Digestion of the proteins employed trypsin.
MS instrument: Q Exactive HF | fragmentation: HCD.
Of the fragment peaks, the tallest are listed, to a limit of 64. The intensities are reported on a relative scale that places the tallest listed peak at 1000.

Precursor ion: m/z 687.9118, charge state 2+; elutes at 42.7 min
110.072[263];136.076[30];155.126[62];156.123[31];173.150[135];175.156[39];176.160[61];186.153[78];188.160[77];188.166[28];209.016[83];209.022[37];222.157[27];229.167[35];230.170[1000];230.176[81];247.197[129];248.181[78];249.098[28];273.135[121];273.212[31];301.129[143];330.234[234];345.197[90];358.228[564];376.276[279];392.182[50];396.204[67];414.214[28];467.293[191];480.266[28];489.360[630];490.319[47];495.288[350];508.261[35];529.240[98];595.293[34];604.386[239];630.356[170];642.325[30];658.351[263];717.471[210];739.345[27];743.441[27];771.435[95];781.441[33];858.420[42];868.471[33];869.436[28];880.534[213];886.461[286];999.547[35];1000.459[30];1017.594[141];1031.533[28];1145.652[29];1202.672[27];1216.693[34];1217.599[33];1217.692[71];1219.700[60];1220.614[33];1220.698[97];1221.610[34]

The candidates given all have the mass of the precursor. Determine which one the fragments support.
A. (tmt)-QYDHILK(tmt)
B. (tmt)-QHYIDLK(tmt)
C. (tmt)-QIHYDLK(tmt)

Best fit: B
Counting the matched b and y ions gives 6 for A, 12 for B and 8 for C.

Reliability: very high
Fragment matches: 376.276 -> y1, 489.360 -> y2, 604.386 -> y3, 717.471 -> y4, 880.534 -> y5, 1017.594 -> y6, 358.228 -> b1, 495.288 -> b2, 658.351 -> b3, 771.435 -> b4, 886.461 -> b5, 999.547 -> b6, 869.436 -> b5-NH3, 330.234 -> a1, 467.293 -> a2, 630.356 -> a3, 743.441 -> a4, 273.135 -> int(HY-CO), 301.129 -> int(HY), 392.182 -> int(YID), 414.214 -> int(HYI), 529.240 -> int(HYID), 110.072 -> imm(H), 136.076 -> imm(Y), 230.170 -> cleaved tag
Further peaks fit a co-eluting peptide: (tmt)-DYSSGFGGK(tmt) [z=2] - 490.319 -> y3, 508.261 -> b2, 595.293 -> b3, 739.345 -> b5, 781.441 -> y6, 868.471 -> y7, 1000.459 -> b8, 1031.533 -> y8